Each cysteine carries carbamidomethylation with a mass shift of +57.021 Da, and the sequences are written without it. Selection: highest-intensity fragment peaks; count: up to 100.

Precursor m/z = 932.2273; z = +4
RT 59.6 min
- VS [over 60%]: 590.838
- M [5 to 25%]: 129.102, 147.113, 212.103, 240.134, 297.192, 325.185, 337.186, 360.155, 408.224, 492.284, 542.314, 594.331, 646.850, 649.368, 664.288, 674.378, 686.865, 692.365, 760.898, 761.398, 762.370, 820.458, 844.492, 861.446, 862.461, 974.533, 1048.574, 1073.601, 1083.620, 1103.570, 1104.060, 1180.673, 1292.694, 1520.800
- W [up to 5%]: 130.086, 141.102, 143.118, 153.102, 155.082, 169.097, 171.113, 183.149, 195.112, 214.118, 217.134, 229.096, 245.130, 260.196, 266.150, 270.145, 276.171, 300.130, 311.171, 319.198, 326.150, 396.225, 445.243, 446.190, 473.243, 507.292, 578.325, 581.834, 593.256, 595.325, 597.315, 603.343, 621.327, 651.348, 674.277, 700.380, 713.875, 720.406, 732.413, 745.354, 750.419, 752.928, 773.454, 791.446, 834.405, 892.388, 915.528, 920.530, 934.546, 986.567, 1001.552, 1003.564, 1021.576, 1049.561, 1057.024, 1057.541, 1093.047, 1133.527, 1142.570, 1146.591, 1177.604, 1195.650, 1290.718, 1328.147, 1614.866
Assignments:
- y1-H2O, 129.102
- y1-NH3, 130.086
- y1, 147.113
- b2-H2O, 240.134
- y2, 260.196
- internal NNA, 300.130
- y5^2+, 311.171
- internal PFD, 360.155
- internal KSDD, 446.190
- internal PFDI, 473.243
- y4, 492.284
- b11^2+, 594.331
- y5, 621.327
- y11^2+, 646.850
- b12^2+, 651.348
- b13^2+, 686.865
- y6, 692.365
- b14-NH3^2+, 713.875
- b7-NH3, 745.354
- y13^2+, 760.898
- y13^2+ isotope, 761.398
- b7, 762.370
- y7, 820.458
- b8, 861.446
- y8-H2O, 915.528
- b9, 974.533
- y9, 1048.574
- y18^2+, 1057.024
- b10, 1073.601
- b21^2+, 1103.570
- y21^2+, 1177.604
- y10, 1195.650
- y11, 1292.694
- y13, 1520.800
Possible identities:
  KEYGGLNVLVNNAAVAFKSDDPMPFDIKAEMTLK | 0.99
PTMs: none
Theoretical neutral mass: 3724.8845 Da
Error: -1.2 ppm
Explained intensity: 38%
Bond coverage: 18 of 33

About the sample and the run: The material is from Homo sapiens. The digest was prepared with trypsin. Acquired with HCD fragmentation.